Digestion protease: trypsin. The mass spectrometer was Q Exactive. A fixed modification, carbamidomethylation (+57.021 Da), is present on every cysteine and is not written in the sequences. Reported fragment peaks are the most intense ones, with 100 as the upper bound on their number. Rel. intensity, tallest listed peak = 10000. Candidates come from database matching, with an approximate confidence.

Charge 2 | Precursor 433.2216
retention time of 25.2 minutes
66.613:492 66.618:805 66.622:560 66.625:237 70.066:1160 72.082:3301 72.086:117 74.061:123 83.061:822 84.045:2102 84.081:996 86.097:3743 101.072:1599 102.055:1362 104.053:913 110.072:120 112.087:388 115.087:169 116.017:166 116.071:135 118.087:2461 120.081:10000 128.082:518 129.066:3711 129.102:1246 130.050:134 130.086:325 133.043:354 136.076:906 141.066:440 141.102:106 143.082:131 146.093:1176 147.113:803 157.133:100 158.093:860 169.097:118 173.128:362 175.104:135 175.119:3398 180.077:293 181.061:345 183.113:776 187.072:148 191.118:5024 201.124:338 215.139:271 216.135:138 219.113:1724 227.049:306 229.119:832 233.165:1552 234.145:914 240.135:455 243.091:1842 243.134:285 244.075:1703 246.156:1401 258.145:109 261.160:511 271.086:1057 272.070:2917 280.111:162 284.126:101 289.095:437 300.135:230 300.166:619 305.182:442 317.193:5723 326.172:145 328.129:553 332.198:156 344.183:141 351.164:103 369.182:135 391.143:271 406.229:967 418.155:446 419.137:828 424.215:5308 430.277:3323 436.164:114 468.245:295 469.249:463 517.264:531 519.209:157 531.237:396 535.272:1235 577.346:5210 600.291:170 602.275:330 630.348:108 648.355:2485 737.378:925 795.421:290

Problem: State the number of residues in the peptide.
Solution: 7 amino acid residues.

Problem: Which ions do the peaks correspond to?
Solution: 175.119 y_1 +R | 246.156 y_2 +A | 317.193 y_3 +A | 430.277 y_4 +I | 577.346 y_5 +F | 737.378 y_6 +C | 289.095 b_2 +QC | 436.164 b_3 +F | 158.093 y_1-NH3 | 300.166 y_3-NH3 | 271.086 b_2-H2O | 272.070 b_2-NH3 | 418.155 b_3-H2O | 419.137 b_3-NH3 | 531.237 b_4-H2O | 602.275 b_5-H2O | 101.072 a_1 | 424.215 precursor-H2O^2+ | 115.087 internal-AA-CO | 143.082 internal-AA | 233.165 internal-FI-CO | 261.160 internal-FI | 84.045 immonium Q-NH3 | 86.097 immonium L/I | 112.087 immonium R-NH3 | 120.081 immonium F | 133.043 immonium C(cam)

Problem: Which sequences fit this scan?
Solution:
#1 QCFIAAR (near certain)
Further peaks fit a co-eluting peptide: AFLETASK (2+, m/z 433.73): 147.113 y_1 | 219.113 b_2 | 234.145 y_2 | 305.182 y_3 | 332.198 b_3 | 406.229 y_4 | 535.272 y_5 | 648.355 y_6 | 795.421 y_7